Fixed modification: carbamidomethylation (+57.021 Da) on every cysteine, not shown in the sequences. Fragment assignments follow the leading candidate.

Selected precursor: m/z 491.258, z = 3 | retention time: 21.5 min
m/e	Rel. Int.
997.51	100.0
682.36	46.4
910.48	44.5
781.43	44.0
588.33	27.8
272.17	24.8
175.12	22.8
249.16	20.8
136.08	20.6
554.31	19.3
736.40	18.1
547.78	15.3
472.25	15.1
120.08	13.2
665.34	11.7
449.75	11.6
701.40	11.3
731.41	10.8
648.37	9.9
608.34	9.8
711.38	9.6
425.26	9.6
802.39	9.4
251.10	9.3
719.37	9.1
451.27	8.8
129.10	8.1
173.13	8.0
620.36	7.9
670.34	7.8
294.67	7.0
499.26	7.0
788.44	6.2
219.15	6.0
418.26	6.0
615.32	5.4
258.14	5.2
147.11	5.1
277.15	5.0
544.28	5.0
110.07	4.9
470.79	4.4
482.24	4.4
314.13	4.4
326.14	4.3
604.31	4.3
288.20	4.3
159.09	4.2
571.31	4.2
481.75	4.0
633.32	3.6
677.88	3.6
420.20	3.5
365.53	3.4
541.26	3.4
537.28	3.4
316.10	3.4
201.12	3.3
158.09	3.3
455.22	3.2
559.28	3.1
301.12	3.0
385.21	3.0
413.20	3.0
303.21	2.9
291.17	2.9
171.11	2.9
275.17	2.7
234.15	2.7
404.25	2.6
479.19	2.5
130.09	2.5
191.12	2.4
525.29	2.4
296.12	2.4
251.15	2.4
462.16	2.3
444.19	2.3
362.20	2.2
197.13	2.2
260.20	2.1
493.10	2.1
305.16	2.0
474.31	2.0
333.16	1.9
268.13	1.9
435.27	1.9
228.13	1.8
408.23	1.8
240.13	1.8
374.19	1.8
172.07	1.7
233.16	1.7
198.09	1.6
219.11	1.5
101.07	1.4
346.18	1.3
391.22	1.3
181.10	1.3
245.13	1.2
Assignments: 175.12 = y1 +R, 288.20 = y2 +L, 425.26 = y3 +H, 554.31 = y4 +E, 682.36 = y5 +Q, 781.43 = y6 +V, 391.22 = y6++, 910.48 = y7 +E, 997.51 = y8 +S, 499.26 = y8++, 547.78 = y9++ +P, 365.53 = y9+++, 277.15 = b2 +YL, 158.09 = y1-NH3, 408.23 = y3-NH3, 537.28 = y4-NH3, 665.34 = y5-NH3, 249.16 = a2, 228.13 = int VQ, 251.15 = int HL, 296.12 = int PSE-H2O, 314.13 = int PSE, 413.20 = int PSEV, 101.07 = imm. Q, 110.07 = imm. H, 136.08 = imm. Y
Top candidate: YLTPSEVQEHLR - 99%
Elemental formula: C65H102N18O21 | Calculated mass: 1470.7467 Da | Cleavages seen: 10 of 11 | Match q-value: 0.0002 | Protein match: DNA-directed RNA polymerase subunit (PPAR00522_LOCUS10143, A0A6U0VHR6) | Observed mass: 1470.752 Da | Order not shown by the fragments: Y1-L2

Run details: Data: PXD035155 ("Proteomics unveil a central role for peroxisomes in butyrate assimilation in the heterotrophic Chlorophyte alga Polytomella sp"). In terms of species, the sample is from Polytomella sp. SAG 198.80. Conditions of this sample: strain: SAG 198.80; material: cells; medium: HAP medium with acetate (1 gC/L); time: exponential growth phase. Digest: trypsin. Tandem mass spectra were obtained on Q Exactive HF.